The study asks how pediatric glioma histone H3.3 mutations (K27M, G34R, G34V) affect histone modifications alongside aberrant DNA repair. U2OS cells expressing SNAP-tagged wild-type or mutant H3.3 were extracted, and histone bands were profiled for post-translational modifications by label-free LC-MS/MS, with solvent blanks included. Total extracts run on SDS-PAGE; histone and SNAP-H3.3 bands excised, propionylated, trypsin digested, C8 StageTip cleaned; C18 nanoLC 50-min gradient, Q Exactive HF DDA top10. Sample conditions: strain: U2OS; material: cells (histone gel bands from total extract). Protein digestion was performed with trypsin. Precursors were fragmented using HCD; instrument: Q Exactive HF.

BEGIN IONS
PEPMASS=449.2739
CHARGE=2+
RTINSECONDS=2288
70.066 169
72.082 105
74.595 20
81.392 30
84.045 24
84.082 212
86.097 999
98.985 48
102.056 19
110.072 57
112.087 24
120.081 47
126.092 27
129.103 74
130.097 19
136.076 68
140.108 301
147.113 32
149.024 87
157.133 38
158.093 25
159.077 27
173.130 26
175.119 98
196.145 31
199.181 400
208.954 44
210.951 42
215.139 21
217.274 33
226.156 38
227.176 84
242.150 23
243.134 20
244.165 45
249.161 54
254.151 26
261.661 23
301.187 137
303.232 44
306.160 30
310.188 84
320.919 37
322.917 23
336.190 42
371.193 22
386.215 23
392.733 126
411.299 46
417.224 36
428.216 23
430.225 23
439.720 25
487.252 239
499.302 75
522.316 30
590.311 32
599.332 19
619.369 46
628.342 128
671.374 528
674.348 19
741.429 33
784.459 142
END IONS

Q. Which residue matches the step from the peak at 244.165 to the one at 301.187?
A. The gap amounts to 57.022; the matching residue is glycine (G) at residue mass 57.021.

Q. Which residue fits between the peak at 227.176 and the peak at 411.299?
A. Between the peaks lies a gap of 184.123, matching lysine (K) with propionylation, for which the residue mass is 184.121.

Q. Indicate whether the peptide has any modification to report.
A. Yes (propionylation on K3).

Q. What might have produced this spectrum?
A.
#1 LLK(prop)GEGPK - 0.90

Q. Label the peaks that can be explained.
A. 70.066 [P immonium], 84.045 [E-18 immonium], 84.082 [K-17 immonium], 86.097 [L/I immonium], 102.056 [E immonium], 129.103 [y1-18], 147.113 [y1], 199.181 [a2], 226.156 [y2-18], 227.176 [b2], 242.150 [int K(prop)G], 244.165 [y2], 301.187 [y3], 336.190 [y6^2], 371.193 [int K(prop)GE], 392.733 [y7^2], 411.299 [b3], 428.216 [int K(prop)GEG], 487.252 [y5], 671.374 [y6], 784.459 [y7]

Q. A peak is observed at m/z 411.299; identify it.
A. You are looking at b3 at m/z 411.299, which corresponds to the first 3 residues (LLK), charge 1+.